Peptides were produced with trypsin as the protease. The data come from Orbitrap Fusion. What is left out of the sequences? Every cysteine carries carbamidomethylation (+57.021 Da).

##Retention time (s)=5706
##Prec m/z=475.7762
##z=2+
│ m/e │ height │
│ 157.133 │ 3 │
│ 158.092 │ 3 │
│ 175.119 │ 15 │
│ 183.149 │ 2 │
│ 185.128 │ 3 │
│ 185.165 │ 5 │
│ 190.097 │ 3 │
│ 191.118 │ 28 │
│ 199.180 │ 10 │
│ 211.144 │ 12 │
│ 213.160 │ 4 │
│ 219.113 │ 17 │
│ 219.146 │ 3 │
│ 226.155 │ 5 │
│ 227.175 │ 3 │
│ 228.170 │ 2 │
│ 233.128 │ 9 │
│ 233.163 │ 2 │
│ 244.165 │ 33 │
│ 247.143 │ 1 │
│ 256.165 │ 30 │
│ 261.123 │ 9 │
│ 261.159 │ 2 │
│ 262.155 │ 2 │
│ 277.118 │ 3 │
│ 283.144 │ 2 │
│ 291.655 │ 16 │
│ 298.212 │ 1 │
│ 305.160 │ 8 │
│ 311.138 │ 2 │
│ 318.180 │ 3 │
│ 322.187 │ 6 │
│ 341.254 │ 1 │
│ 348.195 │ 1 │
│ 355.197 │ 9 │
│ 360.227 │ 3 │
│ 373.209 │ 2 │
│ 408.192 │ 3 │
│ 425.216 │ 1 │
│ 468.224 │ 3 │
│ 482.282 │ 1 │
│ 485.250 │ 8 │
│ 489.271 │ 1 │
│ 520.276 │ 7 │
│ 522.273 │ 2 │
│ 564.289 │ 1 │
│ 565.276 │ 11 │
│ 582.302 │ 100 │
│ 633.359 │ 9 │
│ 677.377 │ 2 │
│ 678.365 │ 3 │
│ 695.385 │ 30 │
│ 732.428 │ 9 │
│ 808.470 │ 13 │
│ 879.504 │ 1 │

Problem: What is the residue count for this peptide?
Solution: Residues: 8.

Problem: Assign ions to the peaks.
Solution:
ion	m/z
y(4)	582.302
y(5)	695.385
b(3)	256.165
y(4)²⁺	291.655
y(1)	175.119
y(6)	808.470
internal-LP	211.144
y(4)-NH3	565.276
internal-IL-CO	199.180
internal-PY	261.123
internal-PY-CO	233.128
y(3)	485.250
y(2)-NH3	305.160
y(2)	322.187
internal-AI	185.128
y(3)-NH3	468.224
internal-IL	227.175
internal-AI-CO	157.133
internal-PYF	408.192
y(1)-NH3	158.092
y(5)-NH3	678.365
y(4)-NH3²⁺	283.144
internal-LP-CO	183.149
a(3)	228.170
internal-YF	311.138
y(7)	879.504
y(4)-H2O	564.289
y(5)²⁺	348.195
internal-AIL	298.212

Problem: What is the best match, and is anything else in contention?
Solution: AAILPYFR (very strong)
Probable co-eluting peptide: AFVLFEPK (2+), giving b(2) 219.113, y(2) 244.165, b(3) 318.180, y(3) 373.209, y(4) 520.276, y(5) 633.359, y(6) 732.428